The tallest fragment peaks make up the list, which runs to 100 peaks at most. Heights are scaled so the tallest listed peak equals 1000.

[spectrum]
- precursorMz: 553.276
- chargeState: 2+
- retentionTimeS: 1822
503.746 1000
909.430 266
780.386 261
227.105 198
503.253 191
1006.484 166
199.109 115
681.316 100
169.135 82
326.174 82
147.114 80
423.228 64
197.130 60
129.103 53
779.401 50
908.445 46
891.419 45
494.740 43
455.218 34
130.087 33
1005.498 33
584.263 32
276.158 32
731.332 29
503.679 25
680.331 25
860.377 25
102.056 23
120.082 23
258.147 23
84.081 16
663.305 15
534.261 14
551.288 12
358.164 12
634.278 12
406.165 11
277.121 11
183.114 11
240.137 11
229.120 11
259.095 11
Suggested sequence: VPEVEQ[Deamidated]FEK (60%)
Interpreted peaks: imm. K-NH3 = 84.081, imm. E = 102.056, imm. F = 120.082, y1-H2O = 129.103, y1-NH3 = 130.087, y1 = 147.114, a2 = 169.135, b2 = 197.130, internal-PE-CO = 199.109, internal-PE = 227.105, internal-EV = 229.120, y2-H2O = 258.147, internal-EQ[Deamidated] = 259.095, y2 = 276.158, internal-Q[Deamidated]F = 277.121, b3 = 326.174, internal-EVE = 358.164, internal-EQ[Deamidated]F = 406.165, y3 = 423.228, y7++ = 455.218, y8-H2O++ = 494.740, y8++ = 503.746, y4-H2O = 534.261, internal-PEVEQ[Deamidated] = 584.263, y5-H2O = 663.305, y5 = 681.316, internal-PEVEQ[Deamidated]F = 731.332, y6 = 780.386, y7-H2O = 891.419, y7 = 909.430, y8 = 1006.484

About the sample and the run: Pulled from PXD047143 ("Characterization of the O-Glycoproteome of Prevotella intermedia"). Biological source: Prevotella intermedia ATCC 25611 = DSM 20706. Conditions of this sample: strain: ATCC 25611. Digest: trypsin. Mass spectrometer: Orbitrap Fusion Lumos.